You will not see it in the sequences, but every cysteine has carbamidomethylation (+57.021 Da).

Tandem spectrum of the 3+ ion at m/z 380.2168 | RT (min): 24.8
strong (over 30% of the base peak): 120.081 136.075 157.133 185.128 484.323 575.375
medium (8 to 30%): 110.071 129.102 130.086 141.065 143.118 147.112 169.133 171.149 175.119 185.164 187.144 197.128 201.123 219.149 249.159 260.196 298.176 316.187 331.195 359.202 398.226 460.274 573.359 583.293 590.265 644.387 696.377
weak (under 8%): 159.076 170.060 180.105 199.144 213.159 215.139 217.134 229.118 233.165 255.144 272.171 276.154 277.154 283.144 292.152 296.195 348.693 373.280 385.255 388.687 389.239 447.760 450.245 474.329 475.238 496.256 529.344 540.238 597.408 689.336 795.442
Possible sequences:
1. FPVVLSHPSR, probability 98%
Calculated mass: 1137.6295 Da
Share of listed intensity explained: 29%
Cleavages seen: 8 of 9
Identified fragments: 175.119 y1, 359.202 y3, 180.105 y3(2+), 496.256 y4, 583.293 y5, 292.152 y5(2+), 696.377 y6, 348.693 y6(2+), 795.442 y7, 398.226 y7(2+), 447.760 y8(2+), 331.195 y9(3+), 283.144 y5-H2O(2+), 217.134 a2, 296.195 int PVV, 110.071 immonium H, 120.081 immonium F

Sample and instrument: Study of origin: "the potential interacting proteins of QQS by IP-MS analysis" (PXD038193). The sample is from Arabidopsis thaliana. Experimental condition: material: anthers; time: flower stage 12-15; genotype: QQS overexpression (35S:QQS-Flag); extract: anti-FLAG immunoprecipitation. Protein cleavage by trypsin. Spectra were acquired by HCD fragmentation; the instrument was LTQ.